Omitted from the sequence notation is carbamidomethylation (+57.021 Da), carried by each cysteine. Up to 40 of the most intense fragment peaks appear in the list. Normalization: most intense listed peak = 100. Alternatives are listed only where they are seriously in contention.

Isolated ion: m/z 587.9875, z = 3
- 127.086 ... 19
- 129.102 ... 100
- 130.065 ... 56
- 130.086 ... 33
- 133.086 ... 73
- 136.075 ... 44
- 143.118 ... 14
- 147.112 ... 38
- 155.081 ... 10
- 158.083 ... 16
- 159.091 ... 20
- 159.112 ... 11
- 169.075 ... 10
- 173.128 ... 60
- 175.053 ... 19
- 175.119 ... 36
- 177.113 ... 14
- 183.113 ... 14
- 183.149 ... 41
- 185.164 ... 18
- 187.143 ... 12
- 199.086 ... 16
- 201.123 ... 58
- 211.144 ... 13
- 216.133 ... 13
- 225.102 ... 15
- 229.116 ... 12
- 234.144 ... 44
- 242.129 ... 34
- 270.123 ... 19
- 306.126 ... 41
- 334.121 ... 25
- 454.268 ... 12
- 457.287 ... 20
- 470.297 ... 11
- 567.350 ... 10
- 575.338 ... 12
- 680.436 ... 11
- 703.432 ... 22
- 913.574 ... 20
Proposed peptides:
  M(ox)WSIVTDPIKDLISK - 85%
Formula: C80H132N18O24S | Error: +1.4 ppm | Explained intensity: 42% | Backbone bonds with an ion: 6 of 14 | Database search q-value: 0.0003 | Precursor neutral mass: 1760.941 Da | Residues the ladder does not order: M1-W2, S3-D7, P8-I9, D11-I13
Fragment ions: 129.102 (y1-H2O); 130.086 (y1-NH3); 147.112 (y1); 159.091 (imm(W)); 216.133 (y2-H2O); 234.144 (y2); 270.123 (b2-CH4SO); 306.126 (a2); 334.121 (b2); 454.268 (int DPIK); 457.287 (y8++); 470.297 (int IKDL); 567.350 (int PIKDL); 575.338 (y5); 680.436 (int PIKDLI); 703.432 (y6); 913.574 (y8)

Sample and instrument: Enzymatic digestion was performed using trypsin. The experiment used HCD for fragmentation.